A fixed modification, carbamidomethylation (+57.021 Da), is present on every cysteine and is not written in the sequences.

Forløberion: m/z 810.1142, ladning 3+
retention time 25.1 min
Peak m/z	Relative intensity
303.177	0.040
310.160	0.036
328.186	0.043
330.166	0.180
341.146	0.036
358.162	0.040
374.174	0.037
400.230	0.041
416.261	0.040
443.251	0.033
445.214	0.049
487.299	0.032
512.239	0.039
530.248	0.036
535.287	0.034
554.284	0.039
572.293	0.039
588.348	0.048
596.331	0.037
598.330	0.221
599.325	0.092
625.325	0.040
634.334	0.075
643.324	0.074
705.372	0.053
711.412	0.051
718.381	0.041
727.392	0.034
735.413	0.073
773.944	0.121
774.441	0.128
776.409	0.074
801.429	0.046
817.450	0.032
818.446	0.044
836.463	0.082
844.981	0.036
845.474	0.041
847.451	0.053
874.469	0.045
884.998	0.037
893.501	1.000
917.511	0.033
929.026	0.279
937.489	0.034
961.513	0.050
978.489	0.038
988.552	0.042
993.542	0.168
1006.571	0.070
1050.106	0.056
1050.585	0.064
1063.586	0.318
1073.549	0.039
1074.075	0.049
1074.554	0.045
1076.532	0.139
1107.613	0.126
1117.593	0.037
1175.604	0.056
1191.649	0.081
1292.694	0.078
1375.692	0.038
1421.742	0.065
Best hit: TLDLEAPAAPGRPSHVTASIGLVR [strong]
Modified residues: none; Molecular formula: C106H178N32O33; Monoisotopic mass: 2427.3234 Da; Precursor error: -1.1 ppm; Bond coverage: 7 of 23; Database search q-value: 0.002; Protein match: Uncharacterized protein (MXAN_0377, Q1DFC2); Position in protein: 9-32; Taxon: Myxococcus xanthus; Observed mass: 2427.321 Da; Order taken from the database: T1-L2, P10-R24
Annotated peaks:
y15(2+): 773.944
y17(2+): 844.981
y18(2+): 893.501
y19(2+): 929.026
y20(2+): 993.542
y22(2+): 1107.613
b3: 330.166
b4: 443.251
b5: 572.293
b6: 643.324
y17-NH3(2+): 836.463
y18-NH3(2+): 884.998
b5-H2O: 554.284
b6-H2O: 625.325
b12-NH3: 1175.604
internal-DLE: 358.162
y15(2+) iso1: 774.441
Looks chimeric with: LMEAVDSYIPTPQR [z=2] - y2 303.177, b3 374.174, y3 400.230, b4 445.214, y5 598.330, y6 711.412, y8 961.513, y9 1076.532, y12 1375.692

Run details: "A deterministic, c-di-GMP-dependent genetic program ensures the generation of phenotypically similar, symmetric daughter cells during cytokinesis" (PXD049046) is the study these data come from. Species sampled: Myxococcus xanthus. Proteolysis: trypsin. Spectra from Orbitrap Exploris 480, fragmentation method HCD.